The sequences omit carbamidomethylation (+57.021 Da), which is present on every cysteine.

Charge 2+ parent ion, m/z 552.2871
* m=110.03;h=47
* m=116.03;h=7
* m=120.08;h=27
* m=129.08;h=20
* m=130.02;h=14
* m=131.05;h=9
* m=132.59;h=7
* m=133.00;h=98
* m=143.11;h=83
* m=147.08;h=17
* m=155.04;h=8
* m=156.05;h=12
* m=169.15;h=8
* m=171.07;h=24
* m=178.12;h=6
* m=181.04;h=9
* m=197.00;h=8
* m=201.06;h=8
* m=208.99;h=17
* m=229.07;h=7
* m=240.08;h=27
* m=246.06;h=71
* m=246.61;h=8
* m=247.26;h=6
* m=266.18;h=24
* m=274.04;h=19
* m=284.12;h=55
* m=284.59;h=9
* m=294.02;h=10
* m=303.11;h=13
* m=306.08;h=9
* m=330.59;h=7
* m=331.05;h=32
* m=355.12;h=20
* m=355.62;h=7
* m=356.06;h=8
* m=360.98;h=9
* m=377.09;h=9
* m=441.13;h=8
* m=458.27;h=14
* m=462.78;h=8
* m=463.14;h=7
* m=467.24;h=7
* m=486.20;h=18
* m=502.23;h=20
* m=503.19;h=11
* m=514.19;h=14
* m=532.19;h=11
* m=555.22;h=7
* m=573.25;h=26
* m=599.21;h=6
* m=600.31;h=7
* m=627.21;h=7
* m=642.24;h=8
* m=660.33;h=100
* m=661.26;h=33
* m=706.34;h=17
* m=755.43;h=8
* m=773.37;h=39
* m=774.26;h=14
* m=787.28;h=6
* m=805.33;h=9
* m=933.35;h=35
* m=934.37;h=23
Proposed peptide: GLCLSAFAHK
ID confidence: very strong
PTMs: only the fixed ones | Calculated mass: 1102.5593 Da | Mass error: +0.3 ppm | Matched intensity: 56% | Bonds covered: 8 of 9 | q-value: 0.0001 | Measured neutral mass: 1102.560 Da | Residues the ladder does not order: G1-L2
Peak labels:
* m=110.03;h=47 (imm(H))
* m=116.03;h=7 (unknown)
* m=120.08;h=27 (imm(F))
* m=129.08;h=20 (y1-H2O)
* m=130.02;h=14 (unknown)
* m=131.05;h=9 (unknown)
* m=132.59;h=7 (unknown)
* m=133.00;h=98 (unknown)
* m=143.11;h=83 (a2)
* m=147.08;h=17 (y1)
* m=155.04;h=8 (unknown)
* m=156.05;h=12 (unknown)
* m=169.15;h=8 (unknown)
* m=171.07;h=24 (b2)
* m=178.12;h=6 (unknown)
* m=181.04;h=9 (unknown)
* m=197.00;h=8 (unknown)
* m=201.06;h=8 (unknown)
* m=208.99;h=17 (unknown)
* m=229.07;h=7 (unknown)
* m=240.08;h=27 (unknown)
* m=246.06;h=71 (unknown)
* m=246.61;h=8 (unknown)
* m=247.26;h=6 (unknown)
* m=266.18;h=24 (y2-H2O)
* m=274.04;h=19 (unknown)
* m=284.12;h=55 (y2)
* m=284.59;h=9 (unknown)
* m=294.02;h=10 (unknown)
* m=303.11;h=13 (a3)
* m=306.08;h=9 (unknown)
* m=330.59;h=7 (y6^2+)
* m=331.05;h=32 (b3)
* m=355.12;h=20 (y3)
* m=355.62;h=7 (unknown)
* m=356.06;h=8 (unknown)
* m=360.98;h=9 (unknown)
* m=377.09;h=9 (unknown)
* m=441.13;h=8 (unknown)
* m=458.27;h=14 (unknown)
* m=462.78;h=8 (unknown)
* m=463.14;h=7 (unknown)
* m=467.24;h=7 (y8^2+)
* m=486.20;h=18 (unknown)
* m=502.23;h=20 (y4)
* m=503.19;h=11 (unknown)
* m=514.19;h=14 (unknown)
* m=532.19;h=11 (unknown)
* m=555.22;h=7 (y5-H2O)
* m=573.25;h=26 (y5)
* m=599.21;h=6 (unknown)
* m=600.31;h=7 (unknown)
* m=627.21;h=7 (unknown)
* m=642.24;h=8 (y6-H2O)
* m=660.33;h=100 (y6)
* m=661.26;h=33 (y6 13C)
* m=706.34;h=17 (unknown)
* m=755.43;h=8 (y7-H2O)
* m=773.37;h=39 (y7)
* m=774.26;h=14 (y7 13C)
* m=787.28;h=6 (unknown)
* m=805.33;h=9 (unknown)
* m=933.35;h=35 (y8)
* m=934.37;h=23 (y8 13C)

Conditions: Peptides were generated by digestion with trypsin. How were the ions fragmented? By HCD. Fragment tolerance: 0.5 m/z.